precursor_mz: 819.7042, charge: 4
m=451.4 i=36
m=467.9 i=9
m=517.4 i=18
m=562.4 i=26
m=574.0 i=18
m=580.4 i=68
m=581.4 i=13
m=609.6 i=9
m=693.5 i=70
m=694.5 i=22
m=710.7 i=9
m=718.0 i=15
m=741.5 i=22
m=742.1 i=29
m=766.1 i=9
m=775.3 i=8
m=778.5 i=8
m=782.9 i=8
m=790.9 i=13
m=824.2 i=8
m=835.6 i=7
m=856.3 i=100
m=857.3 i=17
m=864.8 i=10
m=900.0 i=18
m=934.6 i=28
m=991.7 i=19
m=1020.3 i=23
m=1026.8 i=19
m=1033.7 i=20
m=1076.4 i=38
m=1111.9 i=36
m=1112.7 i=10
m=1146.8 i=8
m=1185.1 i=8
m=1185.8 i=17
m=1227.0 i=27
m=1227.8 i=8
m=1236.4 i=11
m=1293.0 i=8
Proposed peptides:
* [+304.2054]-SDSLAGVVIADSEYPSRVAFTLLEK[+304.2054] 99%
Modifications: an iTRAQ 8-plex tag on the N-terminus and an iTRAQ 8-plex tag on K25; Monoisotopic mass: 3274.7910 Da; Precursor error: -1.0 ppm; Bonds covered: 15 of 24; Protein: Synaptobrevin homolog YKT6 (Ykt6, Q5EGY4); Position in protein: 72-96; Observed mass: 3274.788 Da; Order not shown by the fragments: S1-A5, D11-S12, Y14-R17, T21-L22
Fragment ions: 451.4: y1, 580.4: y2, 693.5: y3, 864.8: y12^2, 778.5: b5, 835.6: b6, 934.6: b7, 1033.7: b8, 1146.8: b9, 609.6: b10^2, 710.7: b12^2, 775.3: b13^2, 1026.8: b17^2, 1076.4: b18^2, 1111.9: b19^2, 1185.1: b20^2, 562.4: y2-H2O, 766.1: b13-H2O^2, 856.3: b14^2 or y12-NH3^2, 581.4: y2 13C, 694.5: y3 13C

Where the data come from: Taxon: Rattus rattus. Rat INS-1E insulinoma cells were treated with palmitate or thapsigargin over a time course (0, 4, 16, 24 h) in biological duplicate, each set labelled with iTRAQ 8-plex. The study maps the beta-cell proteome response to lipotoxicity and ER stress. Sample details: material: INS-1E insulinoma cells; strain: INS-1E. The digesting enzyme was trypsin. Fragment spectra were generated by CID and measured on LTQ Orbitrap Velos. The fragment scans are low resolution (about ±0.5 m/z).